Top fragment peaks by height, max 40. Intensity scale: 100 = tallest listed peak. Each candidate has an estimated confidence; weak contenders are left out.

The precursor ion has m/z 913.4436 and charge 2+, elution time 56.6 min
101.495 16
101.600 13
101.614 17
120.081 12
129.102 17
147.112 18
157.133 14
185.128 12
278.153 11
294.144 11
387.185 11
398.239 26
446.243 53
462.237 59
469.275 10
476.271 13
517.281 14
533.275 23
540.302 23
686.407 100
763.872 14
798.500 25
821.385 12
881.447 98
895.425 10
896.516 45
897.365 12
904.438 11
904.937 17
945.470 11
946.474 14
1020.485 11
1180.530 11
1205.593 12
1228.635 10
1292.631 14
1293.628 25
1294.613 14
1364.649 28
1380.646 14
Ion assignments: 147.112 y1 +K | 294.144 y2 +M(ox) | 462.237 y4 +PA | 533.275 y5 +A | 1020.485 y9 | 1205.593 y11 +GK | 1292.631 y12 +S | 763.872 y14++ +SF | 821.385 y15++ +D | 185.128 b2 +AL | 387.185 b4 +DS | 1180.530 b11 | 1364.649 b13 +IA | 129.102 y1-H2O | 398.239 y4-CH4SO | 469.275 y5-CH4SO | 1228.635 y12-CH4SO | 157.133 a2 | 881.447 p-CH4SO++ | 904.438 p-H2O++ | 904.937 p-NH3++ | 120.081 imm(F)
First choice: ALDSFSGKDQMIAPAM(ox)K - 95%; alternatively ALDSFSGKDQM(ox)IAPAMK - 5%
Modified residues: oxidation on M16
Calculated monoisotopic mass: 1824.8750 Da
Mass error: -1.3 ppm
Explained intensity: 51%
Cleavages seen: 11 of 16
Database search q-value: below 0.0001
Neutral mass: 1824.873 Da
Order not shown by the fragments: A1-L2, G7-K8, D9-M11, P14-A15

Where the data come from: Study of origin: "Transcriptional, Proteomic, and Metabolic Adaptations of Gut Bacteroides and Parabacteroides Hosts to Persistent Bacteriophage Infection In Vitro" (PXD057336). Enzyme: trypsin. Instrument: Orbitrap Exploris 480; fragmentation: HCD.